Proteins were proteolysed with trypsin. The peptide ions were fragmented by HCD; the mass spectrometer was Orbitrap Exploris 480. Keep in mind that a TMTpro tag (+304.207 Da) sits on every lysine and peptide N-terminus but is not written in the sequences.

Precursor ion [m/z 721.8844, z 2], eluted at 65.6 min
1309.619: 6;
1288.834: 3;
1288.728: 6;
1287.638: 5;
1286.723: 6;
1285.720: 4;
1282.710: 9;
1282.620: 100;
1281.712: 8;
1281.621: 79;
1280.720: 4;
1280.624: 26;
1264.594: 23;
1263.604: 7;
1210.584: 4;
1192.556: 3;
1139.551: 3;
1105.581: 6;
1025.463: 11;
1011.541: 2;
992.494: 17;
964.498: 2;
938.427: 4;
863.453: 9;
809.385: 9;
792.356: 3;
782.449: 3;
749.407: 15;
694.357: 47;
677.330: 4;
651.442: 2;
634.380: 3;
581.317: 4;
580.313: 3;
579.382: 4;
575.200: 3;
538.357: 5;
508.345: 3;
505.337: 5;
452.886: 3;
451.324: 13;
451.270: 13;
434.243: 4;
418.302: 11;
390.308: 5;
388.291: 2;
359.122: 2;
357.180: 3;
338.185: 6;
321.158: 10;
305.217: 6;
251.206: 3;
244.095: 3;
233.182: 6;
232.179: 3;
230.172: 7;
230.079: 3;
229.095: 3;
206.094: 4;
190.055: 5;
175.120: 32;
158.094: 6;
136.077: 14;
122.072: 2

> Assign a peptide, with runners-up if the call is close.
LSEDNELYR
Match confidence: 99%

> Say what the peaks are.
y1 (175.120); y2 (338.185); y3 (451.270); y4 (580.313); y5 (694.357); y6 (809.385); y7 (938.427); y8 (1025.463); b1 (418.302); b2 (505.337); b3 (634.380); b4 (749.407); b5 (863.453); b6 (992.494); b7 (1105.581); y1-17 (158.094); y2-17 (321.158); y3-17 (434.243); y5-17 (677.330); y6-17 (792.356); a1 (390.308); a6 (964.498); int NEL (357.180); int EDN (359.122); immonium Y (136.077); intact tag (305.217)

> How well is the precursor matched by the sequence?
With a calculated m/z of 721.8760, the error comes to +11.7 ppm.